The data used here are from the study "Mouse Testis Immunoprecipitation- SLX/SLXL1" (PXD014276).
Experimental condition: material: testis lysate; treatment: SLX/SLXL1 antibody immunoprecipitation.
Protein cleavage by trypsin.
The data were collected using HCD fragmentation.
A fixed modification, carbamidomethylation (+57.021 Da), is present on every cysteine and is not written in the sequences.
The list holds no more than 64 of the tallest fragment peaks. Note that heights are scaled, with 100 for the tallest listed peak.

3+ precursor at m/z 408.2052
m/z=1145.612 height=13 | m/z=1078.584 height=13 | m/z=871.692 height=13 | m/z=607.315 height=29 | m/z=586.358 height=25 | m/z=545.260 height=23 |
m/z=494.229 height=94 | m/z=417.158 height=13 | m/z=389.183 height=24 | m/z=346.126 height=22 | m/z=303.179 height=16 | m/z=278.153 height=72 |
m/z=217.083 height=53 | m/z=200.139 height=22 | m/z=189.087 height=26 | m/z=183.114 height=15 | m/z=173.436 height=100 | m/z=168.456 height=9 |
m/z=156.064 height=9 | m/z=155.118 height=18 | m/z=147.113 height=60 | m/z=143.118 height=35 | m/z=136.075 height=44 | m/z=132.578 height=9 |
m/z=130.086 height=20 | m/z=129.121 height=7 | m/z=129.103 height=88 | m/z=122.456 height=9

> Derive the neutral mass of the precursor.
It comes to 1221.594 Da, via (m/z − 1.00728) × 3.

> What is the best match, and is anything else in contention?
* AKSEEALSEMK: 99%

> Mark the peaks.
y1 147.113
y2 278.153
y4 494.229
y5 607.315
b2 200.139
b5 545.260
y1-H2O 129.103
y1-NH3 130.086
y3-H2O 389.183
b2-NH3 183.114
int(SE-CO) 189.087
int(SE) 217.083
int(SEE) 346.126

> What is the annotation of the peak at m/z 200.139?
m/z: 200.139 | Ion: b2 | Description: the first 2 residues (AK), charge 1+